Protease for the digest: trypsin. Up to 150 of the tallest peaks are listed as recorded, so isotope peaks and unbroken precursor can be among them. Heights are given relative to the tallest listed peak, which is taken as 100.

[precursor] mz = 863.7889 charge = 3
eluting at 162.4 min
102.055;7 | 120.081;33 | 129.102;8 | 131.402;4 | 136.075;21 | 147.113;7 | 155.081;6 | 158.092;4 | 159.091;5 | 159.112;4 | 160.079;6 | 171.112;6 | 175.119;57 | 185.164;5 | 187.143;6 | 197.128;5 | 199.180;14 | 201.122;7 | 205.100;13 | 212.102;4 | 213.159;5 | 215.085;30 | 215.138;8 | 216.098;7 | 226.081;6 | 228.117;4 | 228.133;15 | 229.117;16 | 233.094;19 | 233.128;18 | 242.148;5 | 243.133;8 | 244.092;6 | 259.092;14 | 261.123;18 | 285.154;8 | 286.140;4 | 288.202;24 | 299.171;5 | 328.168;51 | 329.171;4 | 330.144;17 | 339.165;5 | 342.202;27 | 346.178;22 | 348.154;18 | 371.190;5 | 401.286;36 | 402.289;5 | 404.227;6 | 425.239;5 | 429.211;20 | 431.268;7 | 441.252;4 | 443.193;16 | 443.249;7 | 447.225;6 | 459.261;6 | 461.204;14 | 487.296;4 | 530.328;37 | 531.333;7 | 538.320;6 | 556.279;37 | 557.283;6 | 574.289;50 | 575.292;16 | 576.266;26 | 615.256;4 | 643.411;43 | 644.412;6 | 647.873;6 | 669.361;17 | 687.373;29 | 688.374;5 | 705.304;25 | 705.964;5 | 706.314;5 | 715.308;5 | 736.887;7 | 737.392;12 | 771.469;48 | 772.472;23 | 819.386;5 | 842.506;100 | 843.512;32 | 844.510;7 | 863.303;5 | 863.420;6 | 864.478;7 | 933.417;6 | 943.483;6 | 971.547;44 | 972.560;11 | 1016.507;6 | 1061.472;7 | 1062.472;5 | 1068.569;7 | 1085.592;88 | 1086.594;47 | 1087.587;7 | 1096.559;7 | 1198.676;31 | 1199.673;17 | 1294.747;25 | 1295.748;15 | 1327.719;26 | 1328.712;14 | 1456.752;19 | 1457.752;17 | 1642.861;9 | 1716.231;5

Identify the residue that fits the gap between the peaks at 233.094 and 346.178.
Subtraction gives 113.084, which matches the residue mass of leucine or isoleucine (L/I) (113.084).

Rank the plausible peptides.
MTLIDIPYSVEELNT[Formyl]AQLELIR
Reliability: 90%

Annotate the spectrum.
mz,ion
102.055,E immonium
136.075,Y immonium
158.092,y1-NH3
175.119,y1
187.143,internal TL-CO
197.128,internal TL-H2O
201.122,internal ID-CO
205.100,a2
215.085,b2-H2O
215.138,internal TL
216.098,internal NT[Formyl]-CO
226.081,internal NT[Formyl]-H2O
228.133,internal LN
229.117,internal ID
233.094,b2
233.128,internal PY-CO
242.148,internal QL
243.133,internal EL
244.092,internal NT[Formyl]
259.092,internal EE
261.123,internal PY
288.202,y2
328.168,b3-H2O
329.171,b3-H2O M+1
330.144,internal PYS-H2O
342.202,internal LID
346.178,b3
348.154,internal PYS
371.190,internal QLE
401.286,y3
402.289,y3 M+1
431.268,a4
441.252,b4-H2O
443.249,internal TLID
447.225,internal PYSV
459.261,b4
530.328,y4
531.333,y4 M+1
556.279,b5-H2O
557.283,b5-H2O M+1
574.289,b5
575.292,b5 M+1
576.266,internal PYSVE
643.411,y5
644.412,y5 M+1
669.361,b6-H2O
687.373,b6
688.374,b6 M+1
705.304,internal PYSVEE
771.469,y6
772.472,y6 M+1
842.506,y7
843.512,y7 M+1
844.510,y7 M+2
943.483,y16-NH3++
971.547,y8
1016.507,b9-H2O
1068.569,y9-NH3
1085.592,y9
1086.594,y9 M+1
1198.676,y10
1199.673,y10 M+1
1327.719,y11
1328.712,y11 M+1
1456.752,y12
1457.752,y12 M+1
1642.861,y14

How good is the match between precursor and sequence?
Using the theoretical m/z of 863.7875, one obtains an error of +1.6 ppm.

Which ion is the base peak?
m/z 842.506: y7, the last 7 residues (AQLELIR), charge 1+.

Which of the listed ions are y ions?
y1, y2, y3, y4, y5, y6, y7, y8, y9, y10, y11, y12 and y14.

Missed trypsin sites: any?
No missed cleavages.